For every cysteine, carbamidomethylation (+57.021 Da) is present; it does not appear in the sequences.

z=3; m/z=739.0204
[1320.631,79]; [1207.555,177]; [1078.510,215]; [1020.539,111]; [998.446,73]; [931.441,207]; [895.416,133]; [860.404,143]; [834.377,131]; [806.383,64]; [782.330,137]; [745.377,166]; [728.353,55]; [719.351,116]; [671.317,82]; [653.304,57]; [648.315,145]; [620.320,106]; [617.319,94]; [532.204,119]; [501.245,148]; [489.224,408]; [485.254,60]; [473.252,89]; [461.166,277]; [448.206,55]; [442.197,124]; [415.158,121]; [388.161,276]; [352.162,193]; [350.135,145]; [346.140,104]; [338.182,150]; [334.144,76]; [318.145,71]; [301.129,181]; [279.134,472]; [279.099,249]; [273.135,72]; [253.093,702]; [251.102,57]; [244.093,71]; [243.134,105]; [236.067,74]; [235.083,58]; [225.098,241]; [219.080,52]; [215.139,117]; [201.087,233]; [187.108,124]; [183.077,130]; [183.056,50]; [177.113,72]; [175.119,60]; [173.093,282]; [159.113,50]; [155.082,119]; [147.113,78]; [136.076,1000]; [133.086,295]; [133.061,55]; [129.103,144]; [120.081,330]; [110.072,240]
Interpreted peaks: {"y1 +R": 175.119, "y4 +PCG": 489.224, "y5 +K": 617.319, "y6 +Q": 745.377, "y7 +D": 860.404, "y8 +A": 931.441, "y9 +F": 1078.510, "y10 +E": 1207.555, "y11 +L": 1320.631, "b2 +DH": 253.093, "b3 +V": 352.162, "b7": 782.330, "b8 +L": 895.416, "y6-NH3": 728.353, "b2-H2O": 235.083, "a2": 225.098, "H immonium": 110.072, "F immonium": 120.081}
Peptide: DHVSVEDLLEFADQKPCGR
Est. probability: 0.99
Not ruled out: none found
Mods: only the fixed ones; Molecular formula: C94H147N27O33S; Calculated monoisotopic mass: 2214.0375 Da; Backbone bonds with an ion: 12 of 18; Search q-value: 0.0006; Order taken from the database: D1-H2, S4-D7, P16-G18

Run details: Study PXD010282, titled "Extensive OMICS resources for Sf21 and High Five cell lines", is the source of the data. Organisms in this study: Spodoptera frugiperda and Trichoplusia ni. Conditions of this sample: strain: Sf21; material: cells; extract: tryptic peptides, high pH reversed-phase prefractionated; method: MaxQuant Andromeda peak list, HCD FTMS. Cleaved with trypsin. Fragment peaks have been charge-reduced to 1+ wherever their charge could be determined.